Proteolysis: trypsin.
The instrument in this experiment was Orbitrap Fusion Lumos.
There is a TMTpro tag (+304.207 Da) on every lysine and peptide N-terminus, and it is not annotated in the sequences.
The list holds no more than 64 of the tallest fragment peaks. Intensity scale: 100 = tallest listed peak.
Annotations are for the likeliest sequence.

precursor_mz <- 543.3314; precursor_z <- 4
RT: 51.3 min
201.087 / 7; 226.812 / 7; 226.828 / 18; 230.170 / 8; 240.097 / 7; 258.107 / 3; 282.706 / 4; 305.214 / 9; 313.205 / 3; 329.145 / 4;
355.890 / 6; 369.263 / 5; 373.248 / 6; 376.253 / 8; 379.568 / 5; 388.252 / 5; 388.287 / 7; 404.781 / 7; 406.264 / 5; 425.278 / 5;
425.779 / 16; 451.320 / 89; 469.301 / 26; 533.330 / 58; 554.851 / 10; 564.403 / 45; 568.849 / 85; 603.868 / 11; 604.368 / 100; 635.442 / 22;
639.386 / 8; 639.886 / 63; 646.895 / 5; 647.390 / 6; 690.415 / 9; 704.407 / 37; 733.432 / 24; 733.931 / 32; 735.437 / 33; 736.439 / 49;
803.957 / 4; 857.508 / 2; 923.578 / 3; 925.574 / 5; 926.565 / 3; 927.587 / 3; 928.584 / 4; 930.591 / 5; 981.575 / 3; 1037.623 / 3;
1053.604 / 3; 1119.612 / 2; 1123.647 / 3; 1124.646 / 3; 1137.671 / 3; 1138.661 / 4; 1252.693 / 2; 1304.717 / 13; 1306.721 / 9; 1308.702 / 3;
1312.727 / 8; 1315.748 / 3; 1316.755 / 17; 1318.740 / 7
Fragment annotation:
451.320,y(1)
564.403,y(2)
282.706,y(2)++
635.442,y(3)
369.263,b(1)++
404.781,b(2)++
469.301,b(3)++
533.330,b(4)++
568.849,b(5)++
604.368,b(6)++
639.886,b(7)++
704.407,b(8)++
803.957,b(10)++
201.087,internal AE
240.097,internal EQ-H2O
258.107,internal EQ
329.145,internal AEQ
305.214,tag ion
Top candidate: KAEQAAAEQALK, probability 99%
Mods: only the fixed ones; Calculated monoisotopic mass: 2169.2939 Da; Bonds covered: 11 of 11; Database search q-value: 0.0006; Residues the ladder does not order: none